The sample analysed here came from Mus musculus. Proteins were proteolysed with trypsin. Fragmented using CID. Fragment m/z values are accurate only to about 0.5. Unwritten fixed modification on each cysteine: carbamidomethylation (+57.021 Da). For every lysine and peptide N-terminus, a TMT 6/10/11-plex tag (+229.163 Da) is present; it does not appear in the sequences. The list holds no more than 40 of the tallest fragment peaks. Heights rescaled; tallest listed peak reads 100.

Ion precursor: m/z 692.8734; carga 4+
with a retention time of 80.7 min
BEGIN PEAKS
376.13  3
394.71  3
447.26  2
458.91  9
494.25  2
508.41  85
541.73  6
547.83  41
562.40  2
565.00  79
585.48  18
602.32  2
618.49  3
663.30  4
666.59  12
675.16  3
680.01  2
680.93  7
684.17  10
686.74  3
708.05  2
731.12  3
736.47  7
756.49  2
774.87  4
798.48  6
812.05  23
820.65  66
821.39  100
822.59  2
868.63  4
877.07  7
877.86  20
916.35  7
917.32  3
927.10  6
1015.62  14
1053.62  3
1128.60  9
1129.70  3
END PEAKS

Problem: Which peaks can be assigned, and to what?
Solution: y1 = 376.13, y2 = 447.26, b6^2+ = 458.91, b7^2+ = 508.41, y12^3+ = 547.83, y3 = 562.40, b8^2+ = 565.00, y13^3+ = 585.48, b3 = 602.32, y4 = 663.30, y10^2+ = 708.05, y12-18^2+ = 812.05, y12^2+ = 821.39, y13^2+ = 877.86, b6 = 916.35, b6 isotope = 917.32, y14^2+ = 927.10, b7 = 1015.62, b16^2+ = 1053.62, b8 = 1128.60, b8 isotope = 1129.70

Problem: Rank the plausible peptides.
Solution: LVCEGQVLPEMEIHLQTDAK
Confidence: very high